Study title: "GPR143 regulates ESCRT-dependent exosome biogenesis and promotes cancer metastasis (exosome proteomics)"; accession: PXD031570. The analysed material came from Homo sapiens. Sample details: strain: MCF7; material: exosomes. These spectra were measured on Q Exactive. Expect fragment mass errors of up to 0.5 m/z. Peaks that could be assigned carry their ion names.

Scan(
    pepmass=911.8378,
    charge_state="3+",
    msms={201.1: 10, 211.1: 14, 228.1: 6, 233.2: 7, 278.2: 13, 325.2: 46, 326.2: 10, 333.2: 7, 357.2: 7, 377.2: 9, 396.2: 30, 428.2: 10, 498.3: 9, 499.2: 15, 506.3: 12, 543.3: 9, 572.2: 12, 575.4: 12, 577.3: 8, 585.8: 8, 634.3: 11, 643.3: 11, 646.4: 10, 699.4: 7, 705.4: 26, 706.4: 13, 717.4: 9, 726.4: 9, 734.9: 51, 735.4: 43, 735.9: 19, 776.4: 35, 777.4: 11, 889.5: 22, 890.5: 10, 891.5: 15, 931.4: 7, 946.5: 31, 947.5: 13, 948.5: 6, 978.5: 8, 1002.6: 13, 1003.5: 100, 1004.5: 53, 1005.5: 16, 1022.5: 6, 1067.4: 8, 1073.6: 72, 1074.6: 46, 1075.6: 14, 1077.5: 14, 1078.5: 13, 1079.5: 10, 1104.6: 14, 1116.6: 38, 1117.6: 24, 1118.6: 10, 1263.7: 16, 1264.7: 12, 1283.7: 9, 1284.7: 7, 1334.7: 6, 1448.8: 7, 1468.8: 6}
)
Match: none found